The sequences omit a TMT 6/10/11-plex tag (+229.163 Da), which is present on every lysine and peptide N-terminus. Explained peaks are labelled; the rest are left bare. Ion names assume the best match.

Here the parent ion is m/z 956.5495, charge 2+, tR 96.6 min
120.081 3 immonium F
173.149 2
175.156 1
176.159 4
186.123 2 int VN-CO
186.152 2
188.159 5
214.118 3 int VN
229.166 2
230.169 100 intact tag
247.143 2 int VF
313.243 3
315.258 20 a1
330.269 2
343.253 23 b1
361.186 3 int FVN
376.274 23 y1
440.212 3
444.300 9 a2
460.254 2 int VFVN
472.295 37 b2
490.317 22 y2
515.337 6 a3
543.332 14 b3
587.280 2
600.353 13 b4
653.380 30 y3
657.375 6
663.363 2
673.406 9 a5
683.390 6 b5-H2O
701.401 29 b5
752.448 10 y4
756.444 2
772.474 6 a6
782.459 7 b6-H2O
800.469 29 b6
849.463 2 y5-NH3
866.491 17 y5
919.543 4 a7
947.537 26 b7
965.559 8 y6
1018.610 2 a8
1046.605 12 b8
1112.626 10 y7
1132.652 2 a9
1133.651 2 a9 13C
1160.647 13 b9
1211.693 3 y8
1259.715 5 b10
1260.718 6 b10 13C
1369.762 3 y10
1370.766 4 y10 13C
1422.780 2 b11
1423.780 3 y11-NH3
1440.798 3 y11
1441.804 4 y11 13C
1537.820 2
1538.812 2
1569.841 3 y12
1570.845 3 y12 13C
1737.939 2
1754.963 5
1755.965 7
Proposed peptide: IEAGTVFVNVYNK, probability 0.99
Modified residues: only the fixed ones
Explained intensity: 91%
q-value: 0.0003

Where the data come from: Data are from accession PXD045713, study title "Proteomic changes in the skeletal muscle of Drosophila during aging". The sample was prepared from Drosophila melanogaster. Experimental condition: run type: fraction series; strain: w1118; material: thorax (skeletal muscle), male; mixed conditions: age 1 week and 8 weeks; fraction: 4. enzyme=trypsin. Acquired on Orbitrap Fusion with HCD.